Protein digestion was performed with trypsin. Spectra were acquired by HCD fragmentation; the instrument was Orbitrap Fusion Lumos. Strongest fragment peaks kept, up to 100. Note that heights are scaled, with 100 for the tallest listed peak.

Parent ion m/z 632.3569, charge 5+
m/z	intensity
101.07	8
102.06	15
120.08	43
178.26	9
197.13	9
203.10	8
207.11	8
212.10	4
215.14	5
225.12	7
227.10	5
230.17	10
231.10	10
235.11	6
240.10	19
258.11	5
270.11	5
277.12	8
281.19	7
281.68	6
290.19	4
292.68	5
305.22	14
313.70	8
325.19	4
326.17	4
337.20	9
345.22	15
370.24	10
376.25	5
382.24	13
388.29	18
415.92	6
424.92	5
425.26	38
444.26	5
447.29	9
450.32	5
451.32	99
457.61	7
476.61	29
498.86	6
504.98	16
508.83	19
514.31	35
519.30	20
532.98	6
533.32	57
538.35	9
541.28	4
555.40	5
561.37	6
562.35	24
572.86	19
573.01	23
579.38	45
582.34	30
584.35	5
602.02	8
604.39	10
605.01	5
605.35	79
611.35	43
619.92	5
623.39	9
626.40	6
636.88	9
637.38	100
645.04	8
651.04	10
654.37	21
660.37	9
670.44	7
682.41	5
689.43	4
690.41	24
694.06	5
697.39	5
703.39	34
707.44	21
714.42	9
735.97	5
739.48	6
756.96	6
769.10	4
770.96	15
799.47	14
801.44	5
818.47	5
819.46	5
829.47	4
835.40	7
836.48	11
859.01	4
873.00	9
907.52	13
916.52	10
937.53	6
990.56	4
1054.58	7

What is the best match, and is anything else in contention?
- (+304.21)-AAHK(+304.21)QEPGLGFSFELTEQQK(+304.21): 99%

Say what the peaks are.
immonium Q at 101.07; immonium E at 102.06; immonium F at 120.08; internal LT-H2O at 197.13; internal TE-CO at 203.10; internal FS-CO at 207.11; internal LT at 215.14; internal EP at 227.10; internal TE at 231.10; internal FS at 235.11; internal QE-H2O at 240.10; internal QE at 258.11; internal FE at 277.12; y2-NH3(2+) at 281.68; y2(2+) at 290.19; b3(2+) at 292.68; intact tag at 305.22; internal PGLG at 325.19; b1 at 376.25; b5(3+) at 382.24; b6(3+) at 425.26; b2 at 447.29; y1 at 451.32; b7(3+) at 457.61; b8(3+) at 476.61; b4(2+) at 508.83; b9(3+) at 514.31; b10(3+) at 533.32; y2-H2O at 561.37; y2-NH3 at 562.35; b5(2+) at 572.86; y2 at 579.38; b11(3+) at 582.34; b3 at 584.35; b12(3+) at 611.35; b6(2+) at 637.38; b13(3+) at 660.37; y3-H2O at 689.43; y3-NH3 at 690.41; b14(3+) at 703.39; y3 at 707.44; b8(2+) at 714.42; b9(2+) at 770.96; b10(2+) at 799.47; y4-H2O at 818.47; y4-NH3 at 819.46; y4 at 836.48; b11(2+) at 873.00; b12-H2O(2+) at 907.52; b12(2+) at 916.52; y5 at 937.53; b14(2+) at 1054.58